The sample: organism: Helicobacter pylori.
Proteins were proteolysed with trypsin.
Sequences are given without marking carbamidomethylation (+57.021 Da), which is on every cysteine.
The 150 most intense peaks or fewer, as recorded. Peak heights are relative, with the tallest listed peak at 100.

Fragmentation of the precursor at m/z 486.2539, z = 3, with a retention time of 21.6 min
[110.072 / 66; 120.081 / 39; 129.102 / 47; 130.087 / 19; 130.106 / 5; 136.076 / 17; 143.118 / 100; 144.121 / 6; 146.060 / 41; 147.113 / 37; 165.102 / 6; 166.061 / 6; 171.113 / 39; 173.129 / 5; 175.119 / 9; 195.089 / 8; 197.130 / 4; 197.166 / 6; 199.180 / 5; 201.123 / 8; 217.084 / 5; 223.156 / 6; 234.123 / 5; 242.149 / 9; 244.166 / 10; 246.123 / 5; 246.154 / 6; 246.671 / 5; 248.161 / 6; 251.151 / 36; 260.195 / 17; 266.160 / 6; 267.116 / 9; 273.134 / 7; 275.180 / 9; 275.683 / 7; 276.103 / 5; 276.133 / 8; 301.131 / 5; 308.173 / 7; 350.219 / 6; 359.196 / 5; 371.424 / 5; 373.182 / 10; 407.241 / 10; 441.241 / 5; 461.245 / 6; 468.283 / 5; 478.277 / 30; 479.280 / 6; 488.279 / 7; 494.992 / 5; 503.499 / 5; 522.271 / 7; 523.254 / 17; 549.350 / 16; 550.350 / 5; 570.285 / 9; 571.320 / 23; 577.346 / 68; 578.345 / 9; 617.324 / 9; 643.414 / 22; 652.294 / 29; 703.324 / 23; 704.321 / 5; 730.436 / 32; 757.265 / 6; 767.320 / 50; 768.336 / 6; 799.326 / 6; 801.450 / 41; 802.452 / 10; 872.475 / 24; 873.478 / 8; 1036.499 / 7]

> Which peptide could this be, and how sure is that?
AVIHGVIDEM(+15.99)QTK
Match probability: 99%

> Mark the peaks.
y1 at 147.113 | y2 at 248.161 | y4 at 523.254 | y5 at 652.294 | y6 at 767.320 | y9 at 1036.499 | b2 at 171.113 | b5 at 478.277 | b6 at 577.346 | y1-H2O at 129.102 | y1-NH3 at 130.087 | y3-NH3 at 359.196 | y6-CH4SO at 703.324 | a2 at 143.118 | a6 at 549.350 | internal-HG at 195.089 | internal-IH-CO at 223.156 | internal-IH at 251.151 | internal-M(+15.99)Q at 276.103 | internal-IHG at 308.173 | internal-VIH at 350.219 | internal-VIHG at 407.241 | immonium H at 110.072 | y1-H2O 13C at 130.106 | a2 13C at 144.121 | b5 13C at 479.280 | a6 13C at 550.350 | b6 13C at 578.345 | y6-CH4SO 13C at 704.321

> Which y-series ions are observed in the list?
y1, y2, y4, y5, y6 and y9.

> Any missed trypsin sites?
The peptide contains none.